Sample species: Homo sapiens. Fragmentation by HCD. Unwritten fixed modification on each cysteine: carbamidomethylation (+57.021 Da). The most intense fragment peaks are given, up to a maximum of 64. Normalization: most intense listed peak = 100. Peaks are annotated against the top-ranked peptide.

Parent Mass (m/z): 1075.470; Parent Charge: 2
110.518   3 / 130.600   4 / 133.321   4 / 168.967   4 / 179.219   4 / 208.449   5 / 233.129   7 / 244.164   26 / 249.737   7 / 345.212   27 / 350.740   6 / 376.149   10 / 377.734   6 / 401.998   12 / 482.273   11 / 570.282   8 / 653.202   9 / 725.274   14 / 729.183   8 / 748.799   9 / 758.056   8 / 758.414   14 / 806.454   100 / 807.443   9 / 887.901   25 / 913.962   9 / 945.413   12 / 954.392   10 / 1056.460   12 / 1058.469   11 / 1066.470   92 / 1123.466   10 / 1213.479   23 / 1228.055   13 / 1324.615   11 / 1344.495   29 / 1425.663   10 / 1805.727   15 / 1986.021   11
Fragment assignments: 244.164: y2+; 345.212: y3+; 482.273: y4+; 806.454: y7+; 1324.615: y11+; 1425.663: y12+; 887.901: y15++; 945.413: y16++; 376.149: b3+; 725.274: b6+; 1344.495: b11+; 1805.727: b15+; 233.129: a2+; 1066.470: prec-H2O++
Plausible peptides:
1) PYDFSDTEEEMPQVHTPK 90%
Bond coverage: 8 of 17; Source protein: DNA replication licensing factor MCM3 (MCM3, P25205); Protein positions: 707-724; Residues the ladder does not order: P1-Y2, F4-D6, E8-M11, P12-V14, P17-K18